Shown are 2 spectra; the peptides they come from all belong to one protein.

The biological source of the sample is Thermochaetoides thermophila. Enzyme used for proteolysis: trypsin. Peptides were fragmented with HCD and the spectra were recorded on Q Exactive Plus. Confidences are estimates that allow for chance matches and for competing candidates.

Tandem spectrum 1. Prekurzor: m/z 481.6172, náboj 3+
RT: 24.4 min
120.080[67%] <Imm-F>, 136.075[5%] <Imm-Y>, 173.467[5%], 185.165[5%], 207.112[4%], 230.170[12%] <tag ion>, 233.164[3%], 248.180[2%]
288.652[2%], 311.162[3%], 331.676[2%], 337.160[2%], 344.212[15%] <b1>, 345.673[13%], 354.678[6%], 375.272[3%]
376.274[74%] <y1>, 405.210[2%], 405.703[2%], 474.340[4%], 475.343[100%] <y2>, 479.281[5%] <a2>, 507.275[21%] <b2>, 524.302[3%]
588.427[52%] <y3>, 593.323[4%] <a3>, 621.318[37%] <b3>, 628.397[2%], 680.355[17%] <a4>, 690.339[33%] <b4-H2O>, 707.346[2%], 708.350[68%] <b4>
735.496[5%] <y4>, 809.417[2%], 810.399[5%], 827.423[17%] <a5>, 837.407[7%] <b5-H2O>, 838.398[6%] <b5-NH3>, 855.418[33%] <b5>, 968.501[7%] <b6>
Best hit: [+229.1629]-NYNSFLVK[+229.1629]
Assignment confidence: 99%

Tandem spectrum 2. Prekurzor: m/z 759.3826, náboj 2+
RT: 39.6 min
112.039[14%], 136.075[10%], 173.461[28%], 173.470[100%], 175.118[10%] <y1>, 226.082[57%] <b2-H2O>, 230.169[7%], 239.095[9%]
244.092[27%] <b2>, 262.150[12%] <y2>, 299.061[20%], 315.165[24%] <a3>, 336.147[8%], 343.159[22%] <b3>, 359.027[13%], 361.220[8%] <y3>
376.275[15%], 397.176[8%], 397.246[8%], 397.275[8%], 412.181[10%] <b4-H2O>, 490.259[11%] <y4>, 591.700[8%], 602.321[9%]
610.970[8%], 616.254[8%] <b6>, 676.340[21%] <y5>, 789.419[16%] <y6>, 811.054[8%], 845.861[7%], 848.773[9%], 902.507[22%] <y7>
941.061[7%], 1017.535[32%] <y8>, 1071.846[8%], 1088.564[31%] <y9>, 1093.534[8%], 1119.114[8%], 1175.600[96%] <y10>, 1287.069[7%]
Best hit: [+42.0106]-SNVSADLIWEVSR
Assignment confidence: 99%

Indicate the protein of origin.
Putative 60S ribosomal protein (CTHT_0070250, G0SHJ6, Chaetomium thermophilum).

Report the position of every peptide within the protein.
SNVSADLIWEVSR (2-14), NYNSFLVK (15-22).

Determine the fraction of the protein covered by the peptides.
The coverage comes to 21 of 147 residues, or 14%.